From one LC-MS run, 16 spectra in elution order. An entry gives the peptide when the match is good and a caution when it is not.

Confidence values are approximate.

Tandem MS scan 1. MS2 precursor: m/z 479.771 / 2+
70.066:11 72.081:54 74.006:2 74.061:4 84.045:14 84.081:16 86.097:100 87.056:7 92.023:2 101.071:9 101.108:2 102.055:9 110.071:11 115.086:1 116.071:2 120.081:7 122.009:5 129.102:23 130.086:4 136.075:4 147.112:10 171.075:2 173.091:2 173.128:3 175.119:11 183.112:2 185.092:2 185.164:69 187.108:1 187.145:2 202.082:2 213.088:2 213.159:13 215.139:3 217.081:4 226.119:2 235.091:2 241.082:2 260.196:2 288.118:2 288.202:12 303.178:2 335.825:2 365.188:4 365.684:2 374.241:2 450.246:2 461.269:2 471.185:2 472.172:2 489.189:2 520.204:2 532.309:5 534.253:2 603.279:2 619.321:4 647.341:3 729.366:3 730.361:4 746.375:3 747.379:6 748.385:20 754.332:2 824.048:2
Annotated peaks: 175.119 y1, 288.202 y2, 746.375 y6, 213.159 b2, 729.366 y6-NH3, 185.164 a2, 72.081 V immonium, 74.061 T immonium, 84.045 Q-NH3 immonium, 86.097 L/I immonium, 87.056 N immonium, 101.071 Q immonium
Candidate: LVQTNDLR (65%)

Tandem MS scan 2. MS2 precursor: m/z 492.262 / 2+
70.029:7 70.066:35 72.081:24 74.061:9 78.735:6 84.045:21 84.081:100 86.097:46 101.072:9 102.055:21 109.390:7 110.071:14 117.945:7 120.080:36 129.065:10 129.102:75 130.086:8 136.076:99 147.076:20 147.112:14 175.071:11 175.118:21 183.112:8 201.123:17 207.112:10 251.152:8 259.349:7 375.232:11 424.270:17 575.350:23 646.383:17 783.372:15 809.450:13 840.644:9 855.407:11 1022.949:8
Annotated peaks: 175.118 y1, 375.232 y3, 575.350 y5, 646.383 y6, 809.450 y7, 175.071 b2, 147.076 a2, 72.081 V immonium, 74.061 T immonium, 136.076 Y immonium
Candidate: SSYATVTVR (99%)

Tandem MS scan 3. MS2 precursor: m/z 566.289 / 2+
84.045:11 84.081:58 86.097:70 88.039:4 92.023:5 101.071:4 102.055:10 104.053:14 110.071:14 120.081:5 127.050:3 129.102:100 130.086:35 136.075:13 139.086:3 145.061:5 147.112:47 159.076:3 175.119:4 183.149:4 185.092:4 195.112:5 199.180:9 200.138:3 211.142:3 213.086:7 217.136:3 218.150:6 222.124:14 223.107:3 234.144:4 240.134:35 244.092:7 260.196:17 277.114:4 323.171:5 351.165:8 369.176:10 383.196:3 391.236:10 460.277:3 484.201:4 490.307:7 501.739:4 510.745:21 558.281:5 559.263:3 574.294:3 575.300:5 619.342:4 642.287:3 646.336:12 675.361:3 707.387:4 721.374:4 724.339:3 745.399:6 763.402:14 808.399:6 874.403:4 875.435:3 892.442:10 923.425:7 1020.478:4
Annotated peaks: 147.112 y1, 260.196 y2, 391.236 y3, 490.307 y4, 619.342 y5, 763.402 y7, 892.442 y8, 240.134 b2, 369.176 b3, 129.102 y1-H2O, 130.086 y1-NH3, 222.124 b2-H2O, 223.107 b2-NH3, 351.165 b3-H2O, 84.045 a1, 127.050 internal GS-H2O, 145.061 internal GS, 84.081 K-NH3 immonium, 86.097 L/I immonium, 101.071 Q immonium, 102.055 E immonium, 104.053 M immonium
Candidate: (-17.03)-QKEGSEVMIK (99%)

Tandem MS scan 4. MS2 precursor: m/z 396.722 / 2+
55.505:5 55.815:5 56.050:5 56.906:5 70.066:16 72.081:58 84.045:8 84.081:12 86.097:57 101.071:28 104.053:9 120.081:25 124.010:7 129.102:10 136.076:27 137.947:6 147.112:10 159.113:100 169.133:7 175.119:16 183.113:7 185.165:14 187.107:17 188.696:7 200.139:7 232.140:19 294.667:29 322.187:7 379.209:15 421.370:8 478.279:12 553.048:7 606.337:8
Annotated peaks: 175.119 y1, 232.140 y2, 379.209 y3, 478.279 y4, 606.337 y5, 187.107 b2, 159.113 a2, 72.081 V immonium, 84.045 Q-NH3 immonium, 101.071 Q immonium, 120.081 F immonium
Candidate: SVQVFGR (99%)

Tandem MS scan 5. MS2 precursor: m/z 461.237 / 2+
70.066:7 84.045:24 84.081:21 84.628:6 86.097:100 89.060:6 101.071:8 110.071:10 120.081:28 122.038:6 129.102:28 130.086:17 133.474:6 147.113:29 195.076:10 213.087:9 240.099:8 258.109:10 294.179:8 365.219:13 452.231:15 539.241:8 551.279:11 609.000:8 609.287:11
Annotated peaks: 147.113 y1, 294.179 y2, 365.219 y3, 551.279 y5, 258.109 b2, 129.102 y1-H2O, 130.086 y1-NH3, 240.099 b2-H2O, 539.241 b5-H2O, 101.071 a1, 452.231 p-H2O++, 84.045 E-H2O immonium, 84.081 K-NH3 immonium, 86.097 L/I immonium, 120.081 F immonium
Candidate: QEIADAFK (99%)

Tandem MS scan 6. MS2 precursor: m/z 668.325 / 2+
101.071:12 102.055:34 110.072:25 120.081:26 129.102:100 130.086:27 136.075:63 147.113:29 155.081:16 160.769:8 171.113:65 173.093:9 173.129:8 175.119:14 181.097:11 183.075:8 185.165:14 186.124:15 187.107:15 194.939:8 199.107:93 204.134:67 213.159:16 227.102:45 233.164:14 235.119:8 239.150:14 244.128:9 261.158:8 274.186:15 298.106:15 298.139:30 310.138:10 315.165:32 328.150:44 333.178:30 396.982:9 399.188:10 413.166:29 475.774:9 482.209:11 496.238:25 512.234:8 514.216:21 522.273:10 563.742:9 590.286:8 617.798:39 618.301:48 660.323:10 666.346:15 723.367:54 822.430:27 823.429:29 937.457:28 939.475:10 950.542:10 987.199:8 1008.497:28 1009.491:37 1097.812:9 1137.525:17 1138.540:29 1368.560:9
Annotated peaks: 147.113 y1, 204.134 y2, 333.178 y3, 496.238 y4, 666.346 y6, 723.367 y7, 822.430 y8, 937.457 y9, 1008.497 y10, 1137.525 y11, 617.798 y12++, 199.107 b2, 328.150 b3, 399.188 b4, 514.216 b5, 129.102 y1-H2O, 130.086 y1-NH3, 186.124 y2-H2O, 187.107 y2-NH3, 315.165 y3-H2O, 181.097 b2-H2O, 310.138 b3-H2O, 171.113 a2, 227.102 internal PE, 298.139 internal PEA, 413.166 internal PEAD, 512.234 internal PEADV, 102.055 E immonium, 136.075 Y immonium, 618.301 y12++ 13C
Candidate: TPEADVGGLYEGK (99%)

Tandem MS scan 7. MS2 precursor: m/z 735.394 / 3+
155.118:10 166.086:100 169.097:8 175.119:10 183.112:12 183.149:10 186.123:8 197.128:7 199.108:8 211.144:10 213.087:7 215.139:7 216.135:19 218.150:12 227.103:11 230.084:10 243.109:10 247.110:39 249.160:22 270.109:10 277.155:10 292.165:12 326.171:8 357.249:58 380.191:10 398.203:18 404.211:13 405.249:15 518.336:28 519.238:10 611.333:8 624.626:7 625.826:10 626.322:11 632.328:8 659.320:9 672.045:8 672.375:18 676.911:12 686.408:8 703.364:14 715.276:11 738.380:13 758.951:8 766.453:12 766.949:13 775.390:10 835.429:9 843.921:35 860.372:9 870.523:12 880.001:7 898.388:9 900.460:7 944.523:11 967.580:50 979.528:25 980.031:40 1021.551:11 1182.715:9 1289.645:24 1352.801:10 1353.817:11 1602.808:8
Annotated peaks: 357.249 y3, 686.408 y6, 870.523 y8, 967.580 y9, 1182.715 y11, 1352.801 y13, 676.911 y13++, 979.528 y18++, 247.110 b2, 183.112 b2-CH4SO, 326.171 internal IDP, 980.031 y18++ 13C
Candidate: VM(+15.99)AENQYGLSKPALTIDPIK (90%)

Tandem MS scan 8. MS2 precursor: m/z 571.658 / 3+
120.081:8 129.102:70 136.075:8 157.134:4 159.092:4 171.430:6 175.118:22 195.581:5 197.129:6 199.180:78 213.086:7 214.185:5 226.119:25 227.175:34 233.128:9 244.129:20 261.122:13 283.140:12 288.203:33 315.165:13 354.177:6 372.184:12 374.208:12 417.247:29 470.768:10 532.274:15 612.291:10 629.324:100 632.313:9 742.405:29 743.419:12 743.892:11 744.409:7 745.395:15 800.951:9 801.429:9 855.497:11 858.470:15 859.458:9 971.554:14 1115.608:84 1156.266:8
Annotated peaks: 175.118 y1, 288.203 y2, 417.247 y3, 532.274 y4, 629.324 y5, 315.165 y5++, 742.405 y6, 855.497 y7, 1115.608 y9, 743.892 y13++, 227.175 b2, 858.470 b8, 971.554 b9, 199.180 a2, 213.086 internal PD, 233.128 internal PY-CO, 244.129 internal DK, 261.122 internal PY, 374.208 internal PYI, 136.075 Y immonium
Candidate: ILAGDKPYILPDELR (99%)

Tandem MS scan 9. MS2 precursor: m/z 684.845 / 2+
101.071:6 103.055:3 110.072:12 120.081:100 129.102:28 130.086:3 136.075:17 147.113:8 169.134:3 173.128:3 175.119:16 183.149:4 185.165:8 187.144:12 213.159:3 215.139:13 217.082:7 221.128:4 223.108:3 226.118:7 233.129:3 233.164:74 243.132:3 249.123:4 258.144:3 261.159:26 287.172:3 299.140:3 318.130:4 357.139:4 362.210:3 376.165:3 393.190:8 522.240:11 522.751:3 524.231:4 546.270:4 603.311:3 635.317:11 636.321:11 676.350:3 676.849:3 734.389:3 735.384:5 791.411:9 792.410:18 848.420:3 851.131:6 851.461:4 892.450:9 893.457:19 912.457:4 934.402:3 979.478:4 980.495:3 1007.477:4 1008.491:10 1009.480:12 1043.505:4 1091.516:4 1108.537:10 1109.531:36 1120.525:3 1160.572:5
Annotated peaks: 175.119 y1, 393.190 y3, 522.240 y4, 635.317 y5, 734.389 y6, 791.411 y7, 892.450 y8, 1007.477 y9, 1108.537 y10, 261.159 b2, 362.210 b3, 376.165 y3-NH3, 1091.516 y10-NH3, 233.164 a2, 185.165 internal VL-CO, 187.144 internal LT-CO, 213.159 internal VL, 215.139 internal LT, 217.082 internal TD, 243.132 internal LE, 258.144 internal TGV, 318.130 internal TDT, 120.081 F immonium
Candidate: FLTDTGVLEMSR (99%)

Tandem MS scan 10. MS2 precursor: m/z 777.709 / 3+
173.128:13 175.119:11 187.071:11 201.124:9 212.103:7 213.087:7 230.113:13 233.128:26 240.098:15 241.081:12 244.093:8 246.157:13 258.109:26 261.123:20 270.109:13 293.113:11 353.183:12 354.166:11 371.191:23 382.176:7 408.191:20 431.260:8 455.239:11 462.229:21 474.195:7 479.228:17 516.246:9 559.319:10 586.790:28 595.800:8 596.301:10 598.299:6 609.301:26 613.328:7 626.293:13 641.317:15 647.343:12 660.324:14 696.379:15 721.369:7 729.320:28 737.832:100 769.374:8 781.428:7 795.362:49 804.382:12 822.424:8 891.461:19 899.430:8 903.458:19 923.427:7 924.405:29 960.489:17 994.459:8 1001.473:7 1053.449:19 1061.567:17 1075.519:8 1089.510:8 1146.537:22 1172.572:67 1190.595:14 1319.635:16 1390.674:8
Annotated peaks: 559.319 y5, 696.379 y6, 960.489 y8, 1075.519 y9, 1172.572 y10, 586.790 y10++, 1319.635 y11, 660.324 y11++, 1390.674 y12, 769.374 y13++, 899.430 y15++, 258.109 b2, 371.191 b3, 240.098 b2-H2O, 241.081 b2-NH3, 353.183 b3-H2O, 354.166 b3-NH3, 516.246 b4-H2O, 923.427 b7-H2O, 924.405 b7-NH3, 994.459 b8-H2O, 230.113 a2, 382.176 internal YFA, 408.191 internal PYF, 479.228 internal PYFA, 626.293 internal PYFAF
Candidate: QEIYPYFAFPDTYHGNQLK (99%)

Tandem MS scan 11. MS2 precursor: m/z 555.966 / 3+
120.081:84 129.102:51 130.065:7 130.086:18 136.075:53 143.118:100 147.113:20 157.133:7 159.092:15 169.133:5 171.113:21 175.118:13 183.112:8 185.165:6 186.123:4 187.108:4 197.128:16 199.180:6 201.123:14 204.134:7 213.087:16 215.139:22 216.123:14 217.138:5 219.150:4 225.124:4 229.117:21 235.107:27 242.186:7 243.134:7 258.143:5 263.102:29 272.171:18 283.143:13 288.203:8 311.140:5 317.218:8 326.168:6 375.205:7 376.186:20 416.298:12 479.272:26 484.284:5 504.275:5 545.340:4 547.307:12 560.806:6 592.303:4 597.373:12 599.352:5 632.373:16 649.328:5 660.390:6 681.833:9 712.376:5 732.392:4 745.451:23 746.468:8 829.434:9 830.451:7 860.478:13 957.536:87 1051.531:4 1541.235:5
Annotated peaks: 147.113 y1, 204.134 y2, 317.218 y3, 547.307 y5, 660.390 y6, 1051.531 y9, 712.376 y12++, 243.134 b2, 129.102 y1-H2O, 130.086 y1-NH3, 186.123 y2-H2O, 187.108 y2-NH3, 225.124 b2-H2O, 215.139 a2, 120.081 F immonium
Candidate: EIMLKDFEITELGK (99%)

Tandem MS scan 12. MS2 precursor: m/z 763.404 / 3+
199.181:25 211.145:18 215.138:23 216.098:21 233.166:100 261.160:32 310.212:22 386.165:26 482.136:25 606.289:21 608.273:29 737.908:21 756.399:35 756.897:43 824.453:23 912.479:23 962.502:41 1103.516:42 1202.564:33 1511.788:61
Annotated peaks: 1103.516 y9, 1511.788 y13, 756.399 y13++, 261.160 b2, 962.502 y17-NH3++, 912.479 b16-H2O++, 233.166 a2, 211.145 internal LP, 216.098 internal QS, 310.212 internal PLV, 756.897 y13++ 13C
Candidate: FLSTQSLPLVVEFNHETAQK (60%)

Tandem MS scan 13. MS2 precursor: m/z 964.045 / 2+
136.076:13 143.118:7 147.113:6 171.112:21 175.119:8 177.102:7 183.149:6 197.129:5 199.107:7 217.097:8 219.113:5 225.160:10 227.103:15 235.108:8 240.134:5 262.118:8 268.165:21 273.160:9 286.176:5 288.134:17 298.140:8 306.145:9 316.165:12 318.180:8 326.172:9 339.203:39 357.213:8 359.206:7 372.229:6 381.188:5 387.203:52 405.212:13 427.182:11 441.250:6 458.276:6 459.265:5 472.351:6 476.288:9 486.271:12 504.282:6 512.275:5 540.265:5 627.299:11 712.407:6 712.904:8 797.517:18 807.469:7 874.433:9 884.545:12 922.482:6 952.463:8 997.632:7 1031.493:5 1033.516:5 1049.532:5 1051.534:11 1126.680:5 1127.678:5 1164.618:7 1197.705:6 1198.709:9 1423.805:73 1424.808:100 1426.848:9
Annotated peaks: 147.113 y1, 472.351 y4, 797.517 y7, 884.545 y8, 997.632 y9, 1126.680 y10, 1197.705 y11, 1423.805 y13, 712.407 y13++, 171.112 b2, 318.180 b3, 405.212 b4, 504.282 b5, 387.203 b4-H2O, 486.271 b5-H2O, 143.118 a2, 476.288 a5, 288.134 internal AFS-H2O, 298.140 internal PEA, 306.145 internal AFS, 326.172 internal VPE, 427.182 internal PEAE, 540.265 internal PEAEL, 627.299 internal PEAELS, 712.904 y13++ 13C, 1127.678 y10 13C, 1424.808 y13 13C
Candidate: VAFSVPEAELSPIDVLIK (99%)

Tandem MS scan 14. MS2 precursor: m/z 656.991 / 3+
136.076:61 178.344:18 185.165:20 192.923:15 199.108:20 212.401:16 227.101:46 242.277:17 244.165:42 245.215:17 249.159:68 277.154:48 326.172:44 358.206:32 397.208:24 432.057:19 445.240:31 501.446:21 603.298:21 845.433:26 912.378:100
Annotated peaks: 244.165 y2, 358.206 y3, 445.240 y4, 912.378 y8, 277.154 b2, 845.433 b8, 249.159 a2, 199.108 internal TP, 227.101 internal PE, 326.172 internal PEV, 397.208 internal PEVA, 136.076 Y immonium
Candidate: YLTPEVAALVGNC(+45.99)FSNPK (90%)

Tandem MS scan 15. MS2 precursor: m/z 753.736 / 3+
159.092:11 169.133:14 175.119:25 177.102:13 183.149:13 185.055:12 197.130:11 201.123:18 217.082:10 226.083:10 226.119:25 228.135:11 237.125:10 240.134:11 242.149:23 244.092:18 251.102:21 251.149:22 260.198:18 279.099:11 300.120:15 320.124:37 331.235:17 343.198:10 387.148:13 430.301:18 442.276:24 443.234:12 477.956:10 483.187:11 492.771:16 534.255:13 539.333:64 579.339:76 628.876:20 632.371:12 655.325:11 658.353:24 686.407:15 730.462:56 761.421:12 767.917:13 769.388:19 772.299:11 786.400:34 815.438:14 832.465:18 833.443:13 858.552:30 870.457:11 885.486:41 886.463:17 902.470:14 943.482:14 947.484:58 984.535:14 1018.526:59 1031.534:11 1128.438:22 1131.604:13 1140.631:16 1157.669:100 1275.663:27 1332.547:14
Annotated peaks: 260.198 y2, 331.235 y3, 430.301 y4, 632.371 y6, 761.421 y7, 832.465 y8, 947.484 y9, 1018.526 y10, 1131.604 y11, 1275.663 y13, 242.149 b2, 343.198 b3, 786.400 b8, 984.535 b10, 815.438 y8-NH3, 228.135 internal VAG
Candidate: LQTSEVAGVVGSLADAEAMVALK (99%)
Further peaks fit a co-eluting peptide: DDFQHELNEFGFDYVPSDKPLVFVR (4+, m/z 754.12): 175.119 y1, 730.462 y6, 858.552 y7, 1157.669 y10, 1332.547 b11

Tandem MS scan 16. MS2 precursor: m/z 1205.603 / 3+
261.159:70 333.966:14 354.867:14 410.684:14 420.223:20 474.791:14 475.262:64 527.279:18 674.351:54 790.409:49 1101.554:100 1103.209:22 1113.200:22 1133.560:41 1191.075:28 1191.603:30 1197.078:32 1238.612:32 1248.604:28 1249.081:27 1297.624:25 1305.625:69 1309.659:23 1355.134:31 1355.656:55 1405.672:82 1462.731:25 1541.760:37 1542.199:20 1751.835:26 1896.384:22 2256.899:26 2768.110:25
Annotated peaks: 475.262 y5, 790.409 y8, 1101.554 y11, 1238.612 y12, 1309.659 y13, 1751.835 y17, 1133.560 y22++, 1191.075 y23++, 1248.604 y24++, 1305.625 y25++, 1355.134 y26++, 1405.672 y27++, 261.159 b2, 1355.656 b26++, 674.351 b7-H2O, 1297.624 b25-NH3++
Candidate: IFVSSGTITVNDDSSVQIIAEEAHPVDSLDASAAR (90%)

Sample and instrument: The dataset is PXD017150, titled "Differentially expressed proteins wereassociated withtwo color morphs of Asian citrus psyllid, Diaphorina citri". Sample origin: Diaphorina citri. Digestion enzyme: trypsin. The experiment used Q Exactive as its mass spectrometer.